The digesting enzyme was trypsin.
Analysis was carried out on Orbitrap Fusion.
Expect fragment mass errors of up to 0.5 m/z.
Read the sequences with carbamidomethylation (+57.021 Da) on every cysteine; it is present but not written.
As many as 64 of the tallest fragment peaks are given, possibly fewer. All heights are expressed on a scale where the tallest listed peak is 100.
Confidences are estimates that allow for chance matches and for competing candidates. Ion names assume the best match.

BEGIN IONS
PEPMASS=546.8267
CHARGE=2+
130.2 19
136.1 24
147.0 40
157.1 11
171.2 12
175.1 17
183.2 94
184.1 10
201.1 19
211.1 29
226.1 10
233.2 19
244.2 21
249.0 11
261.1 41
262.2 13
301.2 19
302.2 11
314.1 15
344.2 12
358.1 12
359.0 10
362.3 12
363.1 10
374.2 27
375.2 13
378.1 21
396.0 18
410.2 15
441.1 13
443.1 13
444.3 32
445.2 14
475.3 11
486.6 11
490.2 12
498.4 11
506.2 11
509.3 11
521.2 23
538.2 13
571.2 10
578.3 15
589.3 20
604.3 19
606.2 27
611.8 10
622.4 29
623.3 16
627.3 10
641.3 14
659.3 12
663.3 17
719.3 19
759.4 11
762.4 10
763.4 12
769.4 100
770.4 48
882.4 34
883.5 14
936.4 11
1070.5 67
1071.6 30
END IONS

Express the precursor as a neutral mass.
Applying (m/z − 1.00728) × 2 yields 1091.639 Da.

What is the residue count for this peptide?
The peptide is 9 residues long.

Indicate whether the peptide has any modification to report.
Nope.

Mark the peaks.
{"147.0": "y1", "261.1": "y2", "374.2": "y3", "521.2": "y4", "622.4": "y5", "769.4": "y6", "882.4": "y7", "490.2": "y8^2", "211.1": "b2", "719.3": "b6", "604.3": "y5-18", "183.2": "a2", "770.4": "y6 13C", "883.5": "y7 13C"}

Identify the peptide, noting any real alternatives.
#1 LPIFTFINK (99%)

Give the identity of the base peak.
The signal at m/z 769.4 is annotated y6: the last 6 residues (FTFINK), charge 1+.